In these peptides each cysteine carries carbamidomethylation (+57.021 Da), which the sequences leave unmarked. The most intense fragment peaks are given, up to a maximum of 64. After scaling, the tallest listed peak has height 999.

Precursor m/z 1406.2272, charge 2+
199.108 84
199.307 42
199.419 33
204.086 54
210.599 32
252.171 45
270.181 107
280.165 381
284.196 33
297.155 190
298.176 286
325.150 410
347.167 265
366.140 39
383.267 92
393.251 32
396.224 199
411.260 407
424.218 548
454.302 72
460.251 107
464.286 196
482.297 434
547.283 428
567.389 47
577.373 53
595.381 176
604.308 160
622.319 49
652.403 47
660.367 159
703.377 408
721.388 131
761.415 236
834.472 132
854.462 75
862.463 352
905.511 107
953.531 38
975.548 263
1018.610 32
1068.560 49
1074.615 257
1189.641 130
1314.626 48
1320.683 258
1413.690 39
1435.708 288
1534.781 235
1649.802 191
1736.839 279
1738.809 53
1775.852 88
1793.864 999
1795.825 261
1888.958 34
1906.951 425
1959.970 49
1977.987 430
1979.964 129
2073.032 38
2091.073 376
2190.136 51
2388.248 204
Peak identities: {"internal-PT": 199.108, "internal-VPT-H2O": 280.165, "internal-VLA": 284.196, "a3": 297.155, "internal-VPT": 298.176, "b3": 325.150, "y3": 347.167, "a4": 396.224, "internal-PTVL": 411.260, "b4": 424.218, "y4": 460.251, "internal-PTVLA": 482.297, "y5": 547.283, "internal-PTVLAL": 595.381, "b6-H2O": 604.308, "b6": 622.319, "y6": 660.367, "b7-H2O": 703.377, "b7": 721.388, "y7": 761.415, "b8": 834.472, "y8": 862.463, "b9": 905.511, "y9": 975.548, "y10": 1074.615, "y11": 1189.641, "y12": 1320.683, "y13": 1435.708, "y14": 1534.781, "y15": 1649.802, "y16": 1736.839, "y17-H2O": 1775.852, "y17": 1793.864, "y18": 1906.951, "y19-H2O": 1959.970, "y19": 1977.987, "y20": 2091.073, "y21": 2190.136, "y23": 2388.248}
Leading candidate: [Gln->pyro-Glu]-QNVVPTVLALGSDVDMDVLTTLSLGDR (confident)
Mods: cyclisation to pyroglutamate on the N-terminus
Chemical formula: C121H203N31O43S
Calculated mass: 2810.4372 Da
Backbone bonds with an ion: 21 of 26
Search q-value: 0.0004
Order taken from the database: Q1-V3, P5-T6, G25-R27

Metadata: Sample source (organism): Homo sapiens. Recorded for this sample: material: aortic valve leaflet; extract: 4 M guanidine hydrochloride extract (core matrisome), deglycosylated. For digestion, trypsin was used. Run on Q Exactive HF, fragmented with HCD.